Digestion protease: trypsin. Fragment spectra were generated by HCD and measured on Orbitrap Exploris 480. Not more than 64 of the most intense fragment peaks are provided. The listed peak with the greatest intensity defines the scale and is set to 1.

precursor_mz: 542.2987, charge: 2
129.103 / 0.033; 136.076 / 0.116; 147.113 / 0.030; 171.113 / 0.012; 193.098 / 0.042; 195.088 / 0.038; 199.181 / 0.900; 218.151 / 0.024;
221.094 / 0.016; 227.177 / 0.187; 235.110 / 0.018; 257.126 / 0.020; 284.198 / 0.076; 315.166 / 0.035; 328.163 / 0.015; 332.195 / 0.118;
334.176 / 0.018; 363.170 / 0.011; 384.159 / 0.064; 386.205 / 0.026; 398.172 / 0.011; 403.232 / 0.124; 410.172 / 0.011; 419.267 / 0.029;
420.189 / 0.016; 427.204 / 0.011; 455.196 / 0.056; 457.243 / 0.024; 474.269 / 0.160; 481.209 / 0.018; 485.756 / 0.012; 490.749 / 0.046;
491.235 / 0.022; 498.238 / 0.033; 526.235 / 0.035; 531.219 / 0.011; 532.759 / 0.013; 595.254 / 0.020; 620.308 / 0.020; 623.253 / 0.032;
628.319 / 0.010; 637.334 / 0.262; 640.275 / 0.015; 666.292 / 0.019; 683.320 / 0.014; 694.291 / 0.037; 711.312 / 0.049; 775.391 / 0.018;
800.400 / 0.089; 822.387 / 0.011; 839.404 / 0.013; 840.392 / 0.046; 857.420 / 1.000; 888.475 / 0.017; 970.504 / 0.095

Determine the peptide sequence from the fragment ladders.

The precursor's neutral mass is 1082.583 Da, given m/z 542.2987 and charge 2+.

y series, C-terminal end first, starting from the mass of water plus a proton (19.018):
y1 147.113: +128.095 = K
y2 218.151: +71.038 = A
y3 332.195: +114.044 = N
y4 403.232: +71.037 = A
y5 474.269: +71.037 = A
y6 637.334: +163.065 = Y
y7 800.400: +163.066 = Y
y8 857.420: +57.020 = G
y9 970.504: +113.084 = L/I
Remaining mass between the last y ion and MH+: 113.09 = L/I

The b series goes from the N-terminus, and its starting value is a proton (1.007):
b2 227.177: +226.170 = possibly L/I + L/I
b3 284.198: +57.021 = G

It matches LIGYYAANAK, which is 1082.576 Da by calculation. The ladders do not distinguish L from I.

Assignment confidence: confident, 99%
Interpreted peaks: 129.103 = y1-H2O; 136.076 = immonium Y; 147.113 = y1; 171.113 = IG internal; 193.098 = GY-CO internal; 199.181 = a2; 218.151 = y2; 221.094 = GY internal; 227.177 = b2; 235.110 = YA internal; 257.126 = AAN internal; 284.198 = b3; 315.166 = y3-NH3; 328.163 = AANA internal; 332.195 = y3; 334.176 = IGY internal; 384.159 = GYY internal; 386.205 = y4-NH3; 398.172 = YYA internal; 403.232 = y4; 420.189 = YAAN internal; 455.196 = GYYA internal; 457.243 = y5-NH3; 474.269 = y5; 485.756 = y9^2; 620.308 = y6-NH3; 637.334 = y6; 800.400 = y7; 840.392 = y8-NH3; 857.420 = y8; 970.504 = y9